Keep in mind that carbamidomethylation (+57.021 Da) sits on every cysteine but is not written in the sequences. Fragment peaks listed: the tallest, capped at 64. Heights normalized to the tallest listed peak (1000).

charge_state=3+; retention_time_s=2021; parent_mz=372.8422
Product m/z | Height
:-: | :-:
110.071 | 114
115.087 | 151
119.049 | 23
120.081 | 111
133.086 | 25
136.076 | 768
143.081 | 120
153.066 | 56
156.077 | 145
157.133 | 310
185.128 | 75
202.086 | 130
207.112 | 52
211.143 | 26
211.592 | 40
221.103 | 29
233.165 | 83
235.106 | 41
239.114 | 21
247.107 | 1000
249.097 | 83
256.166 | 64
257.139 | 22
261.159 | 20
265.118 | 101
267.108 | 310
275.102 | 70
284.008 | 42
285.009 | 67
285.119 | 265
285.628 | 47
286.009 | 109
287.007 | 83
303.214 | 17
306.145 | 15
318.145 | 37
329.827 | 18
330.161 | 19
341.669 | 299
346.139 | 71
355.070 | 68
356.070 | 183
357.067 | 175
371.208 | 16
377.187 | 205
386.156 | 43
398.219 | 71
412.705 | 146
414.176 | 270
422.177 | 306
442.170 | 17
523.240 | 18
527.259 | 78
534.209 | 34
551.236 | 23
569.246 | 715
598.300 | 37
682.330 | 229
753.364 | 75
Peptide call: EYAAIFHEH, 99%
Bonds covered: 8 of 8 | From protein: Catenin alpha-3 (CTNNA3, Q9UI47) | Taxon: Homo sapiens | Order not fixed by the main ion series: none
Fragment ions:
mz,ion
136.076,immonium Y
569.246,y4
267.108,y2-H2O
157.133,internal-AI-CO
422.177,y3
341.669,y5++
414.176,internal-FHE
285.119,y2
682.330,y5
377.187,y6++
115.087,internal-AA-CO
412.705,y7++
156.077,y1
143.081,internal-AA
110.071,immonium H
120.081,immonium F
265.118,a2
233.165,internal-IF-CO
527.259,internal-IFHE
185.128,internal-AI
753.364,y6
346.139,b3-H2O
398.219,internal-IFH
275.102,b2-H2O
256.166,internal-AAI
207.112,internal-YA-CO
235.106,internal-YA
211.592,y3++
551.236,y4-H2O
261.159,internal-IF
330.161,y8+++ iso1
329.827,y8+++
306.145,internal-YAA

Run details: organism=Homo sapiens. Tandem mass spectra were obtained by HCD.